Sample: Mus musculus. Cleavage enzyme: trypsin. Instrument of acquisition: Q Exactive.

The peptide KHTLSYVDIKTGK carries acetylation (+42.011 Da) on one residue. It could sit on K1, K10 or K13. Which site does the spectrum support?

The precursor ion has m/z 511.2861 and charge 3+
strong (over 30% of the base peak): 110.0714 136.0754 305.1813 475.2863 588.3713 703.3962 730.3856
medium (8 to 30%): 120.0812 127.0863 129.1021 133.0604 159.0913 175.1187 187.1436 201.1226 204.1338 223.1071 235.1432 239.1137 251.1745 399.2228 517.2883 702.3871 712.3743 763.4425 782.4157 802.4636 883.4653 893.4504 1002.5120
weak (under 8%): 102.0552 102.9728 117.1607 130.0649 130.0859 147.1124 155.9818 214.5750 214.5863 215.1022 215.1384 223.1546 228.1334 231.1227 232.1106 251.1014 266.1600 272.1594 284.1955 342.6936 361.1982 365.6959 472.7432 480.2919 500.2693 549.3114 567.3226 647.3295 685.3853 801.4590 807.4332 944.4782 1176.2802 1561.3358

K10 accounts for y1 at 147.1124, y2 at 204.1338 and y3 at 305.1813, which K13 cannot do. Supporting ion data: y4 at 475.2863, y6 at 703.3962 and b6 at 730.3856. Fit: K10, not K1. Site: K10. Peptide: KHTLSYVDIK[Acetyl]TGK.

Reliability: 0.99
Peaks accounted for: 147.11: y1, 204.13: y2, 305.18: y3, 475.29: y4, 588.37: y5, 703.40: y6, 802.46: y7, 266.16: b2, 480.29: b4, 567.32: b5, 730.39: b6, 365.70: b6^2, 944.48: b8, 472.74: b8^2, 129.10: y1-H2O, 130.09: y1-NH3, 685.39: y6-H2O, 549.31: b5-H2O, 712.37: b6-H2O, 702.39: a6, 187.14: int TL-CO, 201.12: int LS, 215.10: int VD, 215.14: int TL, 223.11: int SY-CO, 239.11: int HT, 251.10: int SY, 272.16: int K[Acetyl]T, 284.20: int IK[Acetyl], 399.22: int DIK[Acetyl], 500.27: int DIK[Acetyl]T, 110.07: imm. H, 136.08: imm. Y